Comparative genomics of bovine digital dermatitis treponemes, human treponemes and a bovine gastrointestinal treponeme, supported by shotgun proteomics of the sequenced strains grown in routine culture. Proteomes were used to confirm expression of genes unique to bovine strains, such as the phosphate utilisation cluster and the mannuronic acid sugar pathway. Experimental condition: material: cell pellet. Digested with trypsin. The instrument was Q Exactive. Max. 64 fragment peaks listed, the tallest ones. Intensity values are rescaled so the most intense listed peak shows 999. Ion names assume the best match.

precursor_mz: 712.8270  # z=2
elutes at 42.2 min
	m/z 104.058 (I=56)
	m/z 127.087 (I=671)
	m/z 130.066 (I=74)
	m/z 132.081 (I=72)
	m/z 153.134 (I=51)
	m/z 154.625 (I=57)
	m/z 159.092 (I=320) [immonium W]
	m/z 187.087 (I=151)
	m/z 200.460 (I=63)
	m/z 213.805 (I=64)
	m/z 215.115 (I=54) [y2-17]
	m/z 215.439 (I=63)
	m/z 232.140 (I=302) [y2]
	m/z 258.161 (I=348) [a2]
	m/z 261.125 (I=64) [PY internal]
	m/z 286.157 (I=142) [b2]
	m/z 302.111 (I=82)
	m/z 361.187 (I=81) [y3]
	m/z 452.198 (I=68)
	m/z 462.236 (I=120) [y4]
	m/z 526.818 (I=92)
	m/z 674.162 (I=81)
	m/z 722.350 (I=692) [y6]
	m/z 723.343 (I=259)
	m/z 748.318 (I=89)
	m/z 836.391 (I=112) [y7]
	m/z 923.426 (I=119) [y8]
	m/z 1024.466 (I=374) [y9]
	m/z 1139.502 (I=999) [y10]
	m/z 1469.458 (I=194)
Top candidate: VWDTSNPYTEGR
P(correct): 99%
Chemical formula: C62H89N17O22; Monoisotopic mass: 1423.6368 Da; Mass error: +1.9 ppm; Bonds covered: 8 of 11; Protein match: PQQ-binding-like beta-propeller repeat protein (HMPREF9195_00316, A0AA87NU98); Neutral mass: 1423.639 Da; Residues the ladder does not order: V1-W2, P7-Y8, G11-R12